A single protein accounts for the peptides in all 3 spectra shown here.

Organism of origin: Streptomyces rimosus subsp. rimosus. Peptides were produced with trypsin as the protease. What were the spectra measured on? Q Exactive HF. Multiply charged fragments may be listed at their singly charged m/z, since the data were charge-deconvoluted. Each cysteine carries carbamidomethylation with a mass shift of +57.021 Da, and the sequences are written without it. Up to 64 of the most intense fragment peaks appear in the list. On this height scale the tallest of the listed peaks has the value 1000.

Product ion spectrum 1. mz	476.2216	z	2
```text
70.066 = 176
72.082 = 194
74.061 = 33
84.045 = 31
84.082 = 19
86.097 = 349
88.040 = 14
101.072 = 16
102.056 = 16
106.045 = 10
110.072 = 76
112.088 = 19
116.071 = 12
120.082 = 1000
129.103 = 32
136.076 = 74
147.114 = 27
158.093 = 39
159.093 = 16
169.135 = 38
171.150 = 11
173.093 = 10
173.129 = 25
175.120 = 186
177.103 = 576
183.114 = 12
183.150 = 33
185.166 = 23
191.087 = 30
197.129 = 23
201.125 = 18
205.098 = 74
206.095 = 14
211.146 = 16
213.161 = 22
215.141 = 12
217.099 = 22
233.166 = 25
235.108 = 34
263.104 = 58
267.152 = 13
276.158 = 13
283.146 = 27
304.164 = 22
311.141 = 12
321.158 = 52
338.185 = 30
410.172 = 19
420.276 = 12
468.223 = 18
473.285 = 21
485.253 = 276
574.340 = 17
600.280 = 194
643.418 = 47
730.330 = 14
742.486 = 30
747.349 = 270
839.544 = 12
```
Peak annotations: y1 175.12, y2 338.19, y3 485.25, y4 600.28, y5 747.35, b2 205.10, y1-NH3 158.09, y2-NH3 321.16, y3-NH3 468.22, y5-NH3 730.33, a2 177.10, FD-CO internal 235.11, FD internal 263.10, FY-CO internal 283.15, FY internal 311.14, FFD internal 410.17, D immonium 88.04, R-NH3 immonium 112.09, F immonium 120.08, Y immonium 136.08
Potential peptides:
#1 GFFDFYR [very high]

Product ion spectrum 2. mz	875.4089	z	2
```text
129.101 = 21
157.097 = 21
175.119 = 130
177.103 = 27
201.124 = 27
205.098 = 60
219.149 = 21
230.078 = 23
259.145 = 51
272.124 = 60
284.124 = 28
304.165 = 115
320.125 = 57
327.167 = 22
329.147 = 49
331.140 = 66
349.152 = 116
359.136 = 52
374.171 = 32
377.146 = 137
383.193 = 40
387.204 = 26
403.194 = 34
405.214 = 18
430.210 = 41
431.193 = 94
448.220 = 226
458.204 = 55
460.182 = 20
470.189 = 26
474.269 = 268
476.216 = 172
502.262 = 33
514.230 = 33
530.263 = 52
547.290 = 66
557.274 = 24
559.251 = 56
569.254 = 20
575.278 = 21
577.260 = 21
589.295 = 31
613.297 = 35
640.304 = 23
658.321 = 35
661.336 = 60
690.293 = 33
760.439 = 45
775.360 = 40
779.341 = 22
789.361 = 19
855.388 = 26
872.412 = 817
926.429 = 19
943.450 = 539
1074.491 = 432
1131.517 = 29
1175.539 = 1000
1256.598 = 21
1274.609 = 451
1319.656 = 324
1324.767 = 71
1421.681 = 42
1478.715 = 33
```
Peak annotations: y1 175.12, y2 304.17, y4 474.27, y5 589.30, y7 775.36, y8 872.41, y9 943.45, y10 1074.49, y11 1175.54, y12 1274.61, y13 1421.68, b2 157.10, b3 272.12, b4 329.15, b5 476.22, y8-NH3 855.39, y9-NH3 926.43, y12-H2O 1256.60, b5-H2O 458.20, b6-H2O 557.27, b7-H2O 658.32, b8-H2O 789.36, a2 129.10, a5 448.22, GF-CO internal 177.10, VT internal 201.12, GF internal 205.10, GDG internal 230.08, APD internal 284.12, DGF internal 320.13, GDGF internal 377.15, GFVT internal 405.21, PDADA internal 470.19, PDADAV internal 569.25
Potential peptides:
#1 VGDGFVTMAPDADAVER [very high]

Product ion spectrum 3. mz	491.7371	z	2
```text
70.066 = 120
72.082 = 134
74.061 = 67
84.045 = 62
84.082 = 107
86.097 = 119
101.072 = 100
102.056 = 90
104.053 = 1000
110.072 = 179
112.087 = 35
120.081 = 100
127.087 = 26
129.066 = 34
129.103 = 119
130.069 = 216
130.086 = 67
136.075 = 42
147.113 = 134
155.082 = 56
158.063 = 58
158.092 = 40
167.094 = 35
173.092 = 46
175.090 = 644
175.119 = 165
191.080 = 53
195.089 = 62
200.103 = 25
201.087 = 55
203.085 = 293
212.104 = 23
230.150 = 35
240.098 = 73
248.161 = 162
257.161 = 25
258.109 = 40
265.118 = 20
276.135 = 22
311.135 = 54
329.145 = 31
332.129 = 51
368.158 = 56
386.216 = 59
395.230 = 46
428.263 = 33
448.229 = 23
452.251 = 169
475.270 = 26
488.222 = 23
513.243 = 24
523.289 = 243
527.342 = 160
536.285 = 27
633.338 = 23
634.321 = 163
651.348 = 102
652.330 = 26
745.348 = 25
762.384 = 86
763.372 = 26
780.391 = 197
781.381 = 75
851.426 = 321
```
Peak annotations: y1 147.11, y2 248.16, y3 395.23, y4 452.25, y5 523.29, y6 651.35, y7 780.39, y8 851.43, b2 203.09, b3 332.13, y1-H2O 129.10, y1-NH3 130.09, y2-H2O 230.15, y6-H2O 633.34, y6-NH3 634.32, y7-H2O 762.38, y7-NH3 763.37, a2 175.09, AG internal 129.07, AE-CO internal 173.09, QA internal 200.10, AE internal 201.09, EQ-H2O internal 240.10, EQ internal 258.11, AGF internal 276.14, AEQ-H2O internal 311.14, AEQ internal 329.15, T immonium 74.06, E-H2O immonium 84.05, K-NH3 immonium 84.08, Q immonium 101.07, E immonium 102.06, M immonium 104.05, F immonium 120.08
Potential peptides:
#1 MAEQAGFTK [very high]

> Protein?
F420-dependent glucose-6-phosphate dehydrogenase (fgd4, A0ABY3YWL5).

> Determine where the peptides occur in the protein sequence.
MAEQAGFTK (24-32), VGDGFVTMAPDADAVER (183-199), GFFDFYR (303-309).

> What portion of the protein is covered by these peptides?
In residues: 33 of 318, or 10%.